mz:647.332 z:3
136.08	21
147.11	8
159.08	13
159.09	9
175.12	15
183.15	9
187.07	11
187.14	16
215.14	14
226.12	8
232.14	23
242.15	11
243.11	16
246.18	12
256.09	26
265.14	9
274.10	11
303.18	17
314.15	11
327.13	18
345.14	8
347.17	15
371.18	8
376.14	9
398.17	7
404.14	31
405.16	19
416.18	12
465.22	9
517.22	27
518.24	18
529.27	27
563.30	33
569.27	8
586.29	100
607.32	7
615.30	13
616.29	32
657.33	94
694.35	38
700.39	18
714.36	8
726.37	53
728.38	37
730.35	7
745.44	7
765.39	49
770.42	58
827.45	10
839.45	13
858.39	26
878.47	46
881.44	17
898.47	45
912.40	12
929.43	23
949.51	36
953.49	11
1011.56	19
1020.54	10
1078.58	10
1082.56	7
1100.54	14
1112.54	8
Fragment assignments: y1 = 175.12 | y2 = 303.18 | y4 = 529.27 | y4(2+) = 265.14 | y5 = 586.29 | y6 = 657.33 | y7 = 770.42 | y8 = 898.47 | y9 = 1011.56 | b3 = 404.14 | b4 = 517.22 | b5 = 616.29 | b7 = 858.39 | b8 = 929.43 | y5-NH3 = 569.27 | y8-NH3 = 881.44 | b8-NH3 = 912.40 | a3 = 376.14 | internal AGP = 226.12 | internal LQ = 242.15 | internal NQ = 243.11 | internal NQA = 314.15 | immonium W = 159.09
Matches:
* C[Carbamidomethyl]GWLVNQALQIAGPEQR (prob. 99%)
Observed mass: 1938.974 Da

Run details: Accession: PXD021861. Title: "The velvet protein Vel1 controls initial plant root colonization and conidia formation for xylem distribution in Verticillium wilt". In terms of species, the sample is from Verticillium dahliae JR2. Conditions of this sample: strain: JR2; material: mycelium; medium: potato dextrose medium; time: 72 h growth; extract: GFP-Trap affinity pull-down. Enzyme: trypsin. Run on Q Exactive HF. Peaks come from MaxQuant's processed lists, in which most multiply charged fragments are given as 1+.